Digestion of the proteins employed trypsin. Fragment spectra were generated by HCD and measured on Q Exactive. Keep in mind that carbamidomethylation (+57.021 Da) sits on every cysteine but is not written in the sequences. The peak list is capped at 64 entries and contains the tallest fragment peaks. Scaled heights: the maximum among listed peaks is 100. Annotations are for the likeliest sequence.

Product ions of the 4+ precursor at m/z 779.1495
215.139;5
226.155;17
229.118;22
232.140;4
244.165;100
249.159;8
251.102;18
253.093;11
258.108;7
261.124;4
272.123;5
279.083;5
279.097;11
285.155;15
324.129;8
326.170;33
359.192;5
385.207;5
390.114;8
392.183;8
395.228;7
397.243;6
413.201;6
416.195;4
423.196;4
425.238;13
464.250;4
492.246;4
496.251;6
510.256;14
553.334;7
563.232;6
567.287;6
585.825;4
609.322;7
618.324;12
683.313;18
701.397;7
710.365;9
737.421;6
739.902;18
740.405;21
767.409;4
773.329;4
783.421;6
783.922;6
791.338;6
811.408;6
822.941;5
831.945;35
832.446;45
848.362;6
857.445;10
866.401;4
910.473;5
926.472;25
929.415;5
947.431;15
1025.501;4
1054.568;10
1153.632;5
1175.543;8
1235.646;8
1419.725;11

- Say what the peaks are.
  244.165: y2 +PK
359.192: y3 +D
496.251: y4 +H
567.287: y5 +A
926.472: y8 +PYV
1054.568: y9 +K
1153.632: y10 +V
739.902: y13^2 +PLD
783.421: y14^2 +S
831.945: y15^2 +P
285.155: b3 +GVQ
416.195: b4 +M
563.232: b5 +M[Oxidation]
791.338: b7 +LD
848.362: b8 +G
947.431: b9 +V
1175.543: b11 +ID
226.155: y2-H2O
811.408: y7-H2O
822.941: y15-H2O^2
773.329: b7-H2O
929.415: b9-H2O
229.118: internal-LD
251.102: internal-DY-CO
253.093: internal-HD
261.124: internal-M[Oxidation]L
272.123: internal-DGV
279.083: internal-MM[Oxidation]
279.097: internal-DY
324.129: internal-AHD
326.170: internal-PLD
385.207: internal-LDGV
392.183: internal-IDY
395.228: internal-LPSP
413.201: internal-SPLD
423.196: internal-VAHD
425.238: internal-PLDV
510.256: internal-PSPLD
553.334: internal-PLDVK
609.322: internal-PSPLDV
683.313: internal-PYVAHD
740.405: y13^2+i
783.922: y14^2+i
832.446: y15^2+i

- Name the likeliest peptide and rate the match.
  {"GVQMM[Oxidation]LDGVIDYLPSPLDVKPYVAHDPK": 0.90, "GVQM[Oxidation]MLDGVIDYLPSPLDVKPYVAHDPK": 0.05}
The peaks do not settle the modification site.

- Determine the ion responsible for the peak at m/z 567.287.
  m/z 567.287 = y5; the last 5 residues (AHDPK), charge 1+.

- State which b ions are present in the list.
  b3, b4, b5, b7, b8, b9 and b11.

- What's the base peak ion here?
  mz=244.165; ion=y2; description=the last 2 residues (PK), charge 1+

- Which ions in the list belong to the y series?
  y2, y3, y4, y5, y8, y9, y10, y13, y14 and y15.